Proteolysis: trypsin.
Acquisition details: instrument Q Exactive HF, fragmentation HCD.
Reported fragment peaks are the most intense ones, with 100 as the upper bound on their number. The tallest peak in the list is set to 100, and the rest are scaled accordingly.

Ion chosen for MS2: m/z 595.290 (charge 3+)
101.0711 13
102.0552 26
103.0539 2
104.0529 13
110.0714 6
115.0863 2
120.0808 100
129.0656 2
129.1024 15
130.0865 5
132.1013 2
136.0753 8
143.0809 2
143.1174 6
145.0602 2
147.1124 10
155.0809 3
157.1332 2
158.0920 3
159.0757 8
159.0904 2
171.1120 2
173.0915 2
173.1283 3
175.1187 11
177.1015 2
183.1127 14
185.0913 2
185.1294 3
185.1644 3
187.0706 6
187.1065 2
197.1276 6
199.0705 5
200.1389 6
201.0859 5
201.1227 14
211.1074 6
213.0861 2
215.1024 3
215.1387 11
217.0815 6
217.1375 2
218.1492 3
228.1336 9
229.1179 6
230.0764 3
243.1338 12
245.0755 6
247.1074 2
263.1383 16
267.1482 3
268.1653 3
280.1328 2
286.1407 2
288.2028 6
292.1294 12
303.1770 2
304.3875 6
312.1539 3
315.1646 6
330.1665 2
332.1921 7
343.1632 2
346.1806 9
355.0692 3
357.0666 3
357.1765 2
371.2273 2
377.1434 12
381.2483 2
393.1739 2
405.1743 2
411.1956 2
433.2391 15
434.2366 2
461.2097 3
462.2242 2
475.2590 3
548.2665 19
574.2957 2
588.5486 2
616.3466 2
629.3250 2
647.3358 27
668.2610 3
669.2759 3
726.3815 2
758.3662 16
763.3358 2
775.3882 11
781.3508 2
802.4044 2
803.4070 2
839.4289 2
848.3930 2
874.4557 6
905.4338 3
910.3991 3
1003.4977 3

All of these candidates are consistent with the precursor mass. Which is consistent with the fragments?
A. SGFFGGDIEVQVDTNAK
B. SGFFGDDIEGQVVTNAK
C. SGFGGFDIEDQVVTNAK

A fits best. Compare the matched b and y ions: 14 for A, 6 for B and 11 for C.

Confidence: very strong, 99%
Fragment ions: 147.1124 (y1), 218.1492 (y2), 332.1921 (y3), 433.2391 (y4), 548.2665 (y5), 647.3358 (y6), 775.3882 (y7), 874.4557 (y8), 1003.4977 (y9), 145.0602 (b2), 292.1294 (b3), 668.2610 (b7), 781.3508 (b8), 910.3991 (b9), 129.1024 (y1-18), 130.0865 (y1-17), 200.1389 (y2-18), 201.1227 (y2-17), 315.1646 (y3-17), 629.3250 (y6-18), 758.3662 (y7-17), 763.3358 (b8-18), 187.1065 (int(VD-28)), 199.0705 (int(DT-18)), 215.1024 (int(VD)), 215.1387 (int(IE-28)), 217.0815 (int(DT)), 228.1336 (int(VQ)), 229.1179 (int(DI)), 230.0764 (int(GGD)), 243.1338 (int(IE)), 286.1407 (int(GDI)), 357.1765 (int(EVQ)), 377.1434 (int(FGGD)), 101.0711 (imm. Q), 102.0552 (imm. E), 120.0808 (imm. F)